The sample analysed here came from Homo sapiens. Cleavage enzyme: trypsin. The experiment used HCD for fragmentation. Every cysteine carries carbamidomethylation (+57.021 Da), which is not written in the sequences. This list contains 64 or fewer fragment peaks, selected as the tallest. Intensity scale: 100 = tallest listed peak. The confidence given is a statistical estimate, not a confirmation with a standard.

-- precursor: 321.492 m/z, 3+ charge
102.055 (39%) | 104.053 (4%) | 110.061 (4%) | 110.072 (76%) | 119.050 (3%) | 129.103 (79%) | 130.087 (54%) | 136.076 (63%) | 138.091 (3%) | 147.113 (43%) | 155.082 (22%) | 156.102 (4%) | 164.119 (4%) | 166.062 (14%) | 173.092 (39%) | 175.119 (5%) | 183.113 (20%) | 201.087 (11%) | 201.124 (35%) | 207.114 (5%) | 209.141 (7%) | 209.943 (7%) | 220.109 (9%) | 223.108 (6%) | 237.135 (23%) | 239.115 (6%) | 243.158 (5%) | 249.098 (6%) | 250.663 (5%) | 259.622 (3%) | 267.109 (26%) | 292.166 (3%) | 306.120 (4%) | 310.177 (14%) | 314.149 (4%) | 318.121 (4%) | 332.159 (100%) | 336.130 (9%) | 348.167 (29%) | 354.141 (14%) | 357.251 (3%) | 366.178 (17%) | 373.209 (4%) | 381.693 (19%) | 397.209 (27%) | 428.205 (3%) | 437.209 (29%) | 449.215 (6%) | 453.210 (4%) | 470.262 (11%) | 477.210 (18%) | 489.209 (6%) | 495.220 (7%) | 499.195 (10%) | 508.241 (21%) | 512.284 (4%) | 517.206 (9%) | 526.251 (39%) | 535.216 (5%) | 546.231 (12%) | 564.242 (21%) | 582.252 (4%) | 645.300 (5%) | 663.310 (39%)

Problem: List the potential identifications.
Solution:
* AEVHESYK (confident, 99%)

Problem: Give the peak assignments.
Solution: 102.055 is immonium E, 110.072 is immonium H, 129.103 is y(1)-H2O, 130.087 is y(1)-NH3, 136.076 is immonium Y, 147.113 is y(1), 173.092 is a(2), 201.087 is b(2), 209.141 is VH-CO internal, 237.135 is VH internal, 239.115 is HE-CO internal, 249.098 is HE-H2O internal, 267.109 is HE internal, 292.166 is y(2)-H2O, 310.177 is y(2), 332.159 is y(5)(2+), 336.130 is HES-H2O internal, 348.167 is EVH-H2O internal, 354.141 is HES internal, 366.178 is EVH internal, 381.693 is y(6)(2+), 397.209 is y(3), 453.210 is VHES internal, 495.220 is EVHE internal, 508.241 is y(4)-H2O, 517.206 is HESY internal, 526.251 is y(4), 645.300 is y(5)-H2O, 663.310 is y(5)

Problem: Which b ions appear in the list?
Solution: b2.

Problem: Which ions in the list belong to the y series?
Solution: y1, y2, y3, y4, y5 and y6.